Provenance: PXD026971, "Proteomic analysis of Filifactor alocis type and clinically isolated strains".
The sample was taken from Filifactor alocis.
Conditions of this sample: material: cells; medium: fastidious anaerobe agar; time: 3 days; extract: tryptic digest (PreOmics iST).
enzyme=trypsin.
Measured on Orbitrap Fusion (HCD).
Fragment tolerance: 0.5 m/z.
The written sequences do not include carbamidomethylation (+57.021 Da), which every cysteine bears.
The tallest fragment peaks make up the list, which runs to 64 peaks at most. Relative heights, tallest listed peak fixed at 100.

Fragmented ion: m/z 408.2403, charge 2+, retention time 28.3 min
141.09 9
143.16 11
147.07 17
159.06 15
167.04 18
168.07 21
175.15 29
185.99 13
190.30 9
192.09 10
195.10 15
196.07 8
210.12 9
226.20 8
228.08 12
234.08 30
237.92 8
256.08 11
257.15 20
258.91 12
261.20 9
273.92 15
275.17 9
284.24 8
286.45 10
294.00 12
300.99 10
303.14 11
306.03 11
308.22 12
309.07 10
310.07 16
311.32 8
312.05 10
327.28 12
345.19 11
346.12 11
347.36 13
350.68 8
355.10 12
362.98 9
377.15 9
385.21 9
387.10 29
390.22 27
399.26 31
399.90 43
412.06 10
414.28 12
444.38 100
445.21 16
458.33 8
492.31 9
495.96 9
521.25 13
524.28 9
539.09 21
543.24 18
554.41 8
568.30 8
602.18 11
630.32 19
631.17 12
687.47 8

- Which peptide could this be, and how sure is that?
  QGSVGIVR
Match confidence: 0.99

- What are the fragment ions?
  168.07,b2-H2O
175.15,y1
185.99,b2
256.08,b3-NH3 or y2-H2O
273.92,y2
355.10,b4-NH3
387.10,y3
399.26,p-H2O++
412.06,b5-NH3
444.38,y4
445.21,y4 M+1
524.28,b6-H2O
543.24,y5
630.32,y6
687.47,y7

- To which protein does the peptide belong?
  short-chain-enoyl-CoA hydratase (crt, D6GPX4), residues 11 to 18.